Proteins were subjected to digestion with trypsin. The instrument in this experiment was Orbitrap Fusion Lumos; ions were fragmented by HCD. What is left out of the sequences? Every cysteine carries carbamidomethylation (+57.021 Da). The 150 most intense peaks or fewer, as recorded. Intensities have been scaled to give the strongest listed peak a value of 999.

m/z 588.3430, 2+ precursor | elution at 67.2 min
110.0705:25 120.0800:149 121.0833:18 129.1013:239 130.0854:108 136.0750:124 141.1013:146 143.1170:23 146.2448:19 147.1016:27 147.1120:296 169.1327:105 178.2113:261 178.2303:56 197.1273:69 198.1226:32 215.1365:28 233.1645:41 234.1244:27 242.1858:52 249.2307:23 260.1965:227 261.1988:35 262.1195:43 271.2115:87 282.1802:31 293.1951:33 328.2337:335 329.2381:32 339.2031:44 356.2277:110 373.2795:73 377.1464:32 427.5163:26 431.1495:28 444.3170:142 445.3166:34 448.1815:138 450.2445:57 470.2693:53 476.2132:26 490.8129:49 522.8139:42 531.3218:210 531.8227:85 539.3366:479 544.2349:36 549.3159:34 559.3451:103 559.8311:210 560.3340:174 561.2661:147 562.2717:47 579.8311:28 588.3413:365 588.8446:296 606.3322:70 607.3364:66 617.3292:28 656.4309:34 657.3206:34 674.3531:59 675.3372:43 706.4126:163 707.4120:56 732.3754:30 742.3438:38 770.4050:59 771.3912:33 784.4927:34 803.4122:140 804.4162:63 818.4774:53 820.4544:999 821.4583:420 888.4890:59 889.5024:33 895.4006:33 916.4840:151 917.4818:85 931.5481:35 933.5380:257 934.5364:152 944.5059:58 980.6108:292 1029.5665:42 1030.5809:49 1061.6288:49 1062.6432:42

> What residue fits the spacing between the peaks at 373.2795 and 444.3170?
A residue mass of 71.0371, that of alanine (A), matches the observed gap of 71.0375.

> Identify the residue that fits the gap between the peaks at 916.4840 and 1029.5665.
Difference 113.0825, in line with leucine or isoleucine (L/I) (residue mass 113.0841).

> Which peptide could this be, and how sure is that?
K(gg)INFDALLK
Estimated confidence: very high, 99%
Other candidates: none

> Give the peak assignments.
imm F: 120.0800
imm F iso1: 121.0833
y1-H2O: 129.1013
y1-NH3: 130.0854
y1: 147.1120
internal NF-CO: 234.1244
y2-H2O: 242.1858
y2: 260.1965
y2 iso1: 261.1988
internal NF: 262.1195
a2: 328.2337
a2 iso1: 329.2381
b2-NH3: 339.2031
b2: 356.2277
y3: 373.2795
internal NFD: 377.1464
y4: 444.3170
y4 iso1: 445.3166
internal NFDA: 448.1815
b3: 470.2693
y5: 559.3451
precursor-NH3++: 579.8311
precursor++: 588.3413
precursor++ iso1: 588.8446
b4: 617.3292
y6: 706.4126
b5: 732.3754
b6: 803.4122
b6 iso1: 804.4162
y7: 820.4544
y7 iso1: 821.4583
a7: 888.4890
b7: 916.4840
b7 iso1: 917.4818
y8: 933.5380
y8 iso1: 934.5364
b8: 1029.5665
Looks chimeric with: VPPVQVSPLIK (2+, m/z 588.87): b2 197.1273, y6 656.4309, b7 707.4120, y7 784.4927, y9 980.6108